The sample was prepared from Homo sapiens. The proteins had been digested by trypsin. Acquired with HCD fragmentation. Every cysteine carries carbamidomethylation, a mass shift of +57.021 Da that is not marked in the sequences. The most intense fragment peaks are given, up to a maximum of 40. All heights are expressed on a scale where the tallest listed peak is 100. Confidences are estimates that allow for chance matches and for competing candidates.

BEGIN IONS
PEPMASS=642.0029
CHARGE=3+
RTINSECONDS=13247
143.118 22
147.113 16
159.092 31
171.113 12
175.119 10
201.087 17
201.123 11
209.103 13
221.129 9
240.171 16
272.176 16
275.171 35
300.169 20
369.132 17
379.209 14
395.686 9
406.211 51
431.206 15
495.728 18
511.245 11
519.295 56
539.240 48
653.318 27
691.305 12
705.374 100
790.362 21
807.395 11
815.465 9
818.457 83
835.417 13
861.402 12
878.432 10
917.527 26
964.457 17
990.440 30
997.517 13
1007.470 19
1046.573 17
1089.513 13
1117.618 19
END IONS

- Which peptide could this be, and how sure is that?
  AVAHCPK[+43.0058]AEVLWLMGAK (confidence 95%); else [+43.0058]-AVAHCPKAEVLWLMGAK (confidence 5%)

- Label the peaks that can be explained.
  [(705.374, "y6"), (818.457, "y7"), (519.295, "y5"), (406.211, "y4"), (539.240, "b5"), (275.171, "y3"), (159.092, "imm(W)"), (990.440, "b9-NH3"), (917.527, "y8"), (143.118, "a2"), (790.362, "b7-NH3"), (300.169, "int LW"), (1007.470, "b9"), (495.728, "b9-NH3²⁺"), (369.132, "int AHC"), (201.087, "int AE"), (1046.573, "y9"), (147.113, "y1"), (272.176, "int LW-CO"), (431.206, "b8-NH3²⁺"), (379.209, "b4"), (209.103, "int AH"), (1089.513, "b10-NH3"), (171.113, "b2"), (861.402, "b8-NH3"), (511.245, "a5"), (201.123, "y2-NH3"), (807.395, "b7"), (878.432, "b8"), (395.686, "b7-NH3²⁺")]

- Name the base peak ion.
  What appears at m/z 705.374 is y6, namely the last 6 residues (WLMGAK), charge 1+.

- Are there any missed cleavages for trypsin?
  It has none.

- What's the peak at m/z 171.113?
  At m/z 171.113 the ion is b2, which denotes the first 2 residues (AV), charge 1+.

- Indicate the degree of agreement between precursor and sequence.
  The expected m/z is 642.0026, making the error +0.5 ppm.